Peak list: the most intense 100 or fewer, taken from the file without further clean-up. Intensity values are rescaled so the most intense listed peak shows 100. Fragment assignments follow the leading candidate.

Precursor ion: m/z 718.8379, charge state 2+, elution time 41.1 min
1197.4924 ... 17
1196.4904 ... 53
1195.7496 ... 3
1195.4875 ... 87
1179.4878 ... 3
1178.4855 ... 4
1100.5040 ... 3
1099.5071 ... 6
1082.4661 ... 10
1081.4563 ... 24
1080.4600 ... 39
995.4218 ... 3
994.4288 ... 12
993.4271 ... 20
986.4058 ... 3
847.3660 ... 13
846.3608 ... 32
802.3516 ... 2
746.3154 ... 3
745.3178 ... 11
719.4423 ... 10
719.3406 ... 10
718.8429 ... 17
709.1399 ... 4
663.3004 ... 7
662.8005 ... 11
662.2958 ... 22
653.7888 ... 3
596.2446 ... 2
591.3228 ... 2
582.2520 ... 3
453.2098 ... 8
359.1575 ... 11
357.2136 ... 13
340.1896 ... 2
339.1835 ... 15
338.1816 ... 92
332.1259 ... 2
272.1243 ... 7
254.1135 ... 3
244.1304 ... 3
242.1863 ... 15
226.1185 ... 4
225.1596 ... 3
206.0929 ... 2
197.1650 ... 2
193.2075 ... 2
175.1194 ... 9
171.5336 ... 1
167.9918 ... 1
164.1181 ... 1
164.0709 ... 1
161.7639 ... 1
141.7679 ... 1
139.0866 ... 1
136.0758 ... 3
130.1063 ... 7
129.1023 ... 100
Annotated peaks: 338.1816 (y2), 1195.4875 (y9), 1196.4904 (y9 M+1), 1080.4600 (y8), 846.3608 (y6), 1081.4563 (y8 M+1), 662.2958 (y10++), 993.4271 (y7), 718.8429 (parent++), 1197.4924 (y9 M+2), 339.1835 (y2 M+1), 242.1863 (b2), 847.3660 (y6 M+1), 357.2136 (b3), 994.4288 (y7 M+1), 745.3178 (y5), 662.8005 (y10++ M+1), 719.3406 (parent++ M+1), 1082.4661 (y8 M+2), 175.1194 (y1), 453.2098 (y3), 663.3004 (y10++ M+2), 1099.5071 (b9), 582.2520 (y4), 225.1596 (b2-NH3), 244.1304 (int KD), 136.0758 (Y immonium), 1100.5040 (b9 M+1), 653.7888 (y10-NH3++), 746.3154 (y5 M+1), 591.3228 (b5), 340.1896 (y2 M+2)
Sequences that fit:
1. LKDSFTYEDYR (99%)
Modifications: none; Theoretical neutral mass: 1435.6620 Da; Error: -0.5 ppm; Intensity explained: 76%; Cleavages seen: 10 of 10; Protein: Actin-histidine N-methyltransferase (SETD3, Q86TU7); Residues: 235-245; Protein's organism: Homo sapiens; Precursor neutral mass: 1435.661 Da

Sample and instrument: The sample was obtained from Homo sapiens. Fragmentation = HCD.